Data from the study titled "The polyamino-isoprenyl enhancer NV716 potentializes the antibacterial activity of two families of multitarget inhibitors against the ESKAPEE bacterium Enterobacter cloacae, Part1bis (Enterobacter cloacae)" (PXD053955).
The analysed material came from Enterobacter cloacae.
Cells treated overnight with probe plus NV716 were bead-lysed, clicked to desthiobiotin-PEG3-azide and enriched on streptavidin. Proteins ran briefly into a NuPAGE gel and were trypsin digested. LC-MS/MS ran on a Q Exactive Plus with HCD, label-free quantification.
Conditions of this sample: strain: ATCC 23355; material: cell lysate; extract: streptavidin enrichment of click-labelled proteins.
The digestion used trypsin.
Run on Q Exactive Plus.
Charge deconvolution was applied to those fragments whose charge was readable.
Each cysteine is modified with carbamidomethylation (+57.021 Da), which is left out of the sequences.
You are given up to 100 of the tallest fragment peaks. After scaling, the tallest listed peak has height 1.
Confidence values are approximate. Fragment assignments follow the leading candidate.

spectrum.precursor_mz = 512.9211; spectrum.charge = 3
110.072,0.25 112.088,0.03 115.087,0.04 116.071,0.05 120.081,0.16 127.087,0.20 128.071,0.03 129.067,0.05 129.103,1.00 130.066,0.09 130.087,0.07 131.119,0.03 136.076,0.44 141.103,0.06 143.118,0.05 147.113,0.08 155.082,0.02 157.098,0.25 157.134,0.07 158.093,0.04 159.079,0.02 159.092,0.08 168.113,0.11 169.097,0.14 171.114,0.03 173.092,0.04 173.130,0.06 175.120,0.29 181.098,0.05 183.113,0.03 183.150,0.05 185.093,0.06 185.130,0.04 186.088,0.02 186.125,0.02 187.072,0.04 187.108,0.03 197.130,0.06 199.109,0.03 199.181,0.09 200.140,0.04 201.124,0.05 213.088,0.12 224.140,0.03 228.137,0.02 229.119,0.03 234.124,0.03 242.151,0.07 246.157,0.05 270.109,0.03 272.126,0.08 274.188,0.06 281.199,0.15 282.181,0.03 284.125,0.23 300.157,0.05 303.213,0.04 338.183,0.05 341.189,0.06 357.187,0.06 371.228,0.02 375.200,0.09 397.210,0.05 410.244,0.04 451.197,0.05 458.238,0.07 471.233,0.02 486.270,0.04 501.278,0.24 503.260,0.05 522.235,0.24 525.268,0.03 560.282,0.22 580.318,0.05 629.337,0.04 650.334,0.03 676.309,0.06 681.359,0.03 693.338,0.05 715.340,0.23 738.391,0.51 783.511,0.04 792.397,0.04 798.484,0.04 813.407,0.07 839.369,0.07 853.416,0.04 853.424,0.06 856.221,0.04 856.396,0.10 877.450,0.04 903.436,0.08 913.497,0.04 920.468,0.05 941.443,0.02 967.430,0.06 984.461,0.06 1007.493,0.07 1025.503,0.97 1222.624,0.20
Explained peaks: y1 175.120; y3 451.197; y4 522.235; y5 693.338; y6 856.396; y7 984.461; b2 157.098; b3 272.126; b7 681.359; y1-NH3 158.093; y4-CH4SO 458.238; y5-CH4SO 629.337; y5-NH3 676.309; y6-NH3 839.369; y7-CH4SO 920.468; y7-NH3 967.430; a2 129.103; int PAL 282.181; int DPA 284.125; int DPAL 397.210; int PALQ 410.244; imm. R-NH3 112.088; imm. Y 136.076
Peptide matches:
- GVDPALQYK(+43.01)AM(+15.99)ER (high, 90%)
PTMs: carbamylation on K9 and oxidation on M11
Calculated monoisotopic mass: 1535.7402 Da
Precursor mass error: +0.8 ppm
Matched intensity: 34%
Stretches of unproven order: G1-V2, P4-L6, M11-E12